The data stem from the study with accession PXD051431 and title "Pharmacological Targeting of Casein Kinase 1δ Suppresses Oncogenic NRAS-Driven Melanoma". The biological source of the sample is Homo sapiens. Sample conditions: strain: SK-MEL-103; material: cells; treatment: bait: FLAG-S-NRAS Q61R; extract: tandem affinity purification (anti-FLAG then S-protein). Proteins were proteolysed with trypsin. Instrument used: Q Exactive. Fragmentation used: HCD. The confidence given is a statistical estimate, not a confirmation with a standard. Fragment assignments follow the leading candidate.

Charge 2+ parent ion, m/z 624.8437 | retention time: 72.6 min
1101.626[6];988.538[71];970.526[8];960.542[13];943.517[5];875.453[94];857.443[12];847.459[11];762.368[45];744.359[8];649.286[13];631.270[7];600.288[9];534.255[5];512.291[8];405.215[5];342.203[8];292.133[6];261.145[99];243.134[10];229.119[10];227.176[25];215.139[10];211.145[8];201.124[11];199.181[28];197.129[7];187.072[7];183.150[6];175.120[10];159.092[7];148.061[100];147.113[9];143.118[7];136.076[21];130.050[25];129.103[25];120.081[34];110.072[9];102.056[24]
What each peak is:
y1 148.061
y2 261.145
b3 405.215
b4 534.255
b5 649.286
b6 762.368
b7 875.453
b8 988.538
b9 1101.626
y1-18 130.050
y2-18 243.134
b5-18 631.270
b6-18 744.359
b7-18 857.443
b8-18 970.526
a7 847.459
a8 960.542
internal-LL-28 199.181
internal-DL-28 201.124
internal-LL 227.176
internal-DL 229.119
internal-DLL 342.203
immonium E 102.056
immonium F 120.081
Candidate sequences: {"KFEEDLLLLE": 0.99}
Mods: none
Formula: C58H93N11O19
Precursor mass error: +6.3 ppm
Intensity explained: 81%
Protein: Myosin-14 (MYH14, Q7Z406)
Position in protein: 999-1008
Protein's organism: Homo sapiens
Measured neutral mass: 1247.673 Da
Termini: one end was not made by the enzyme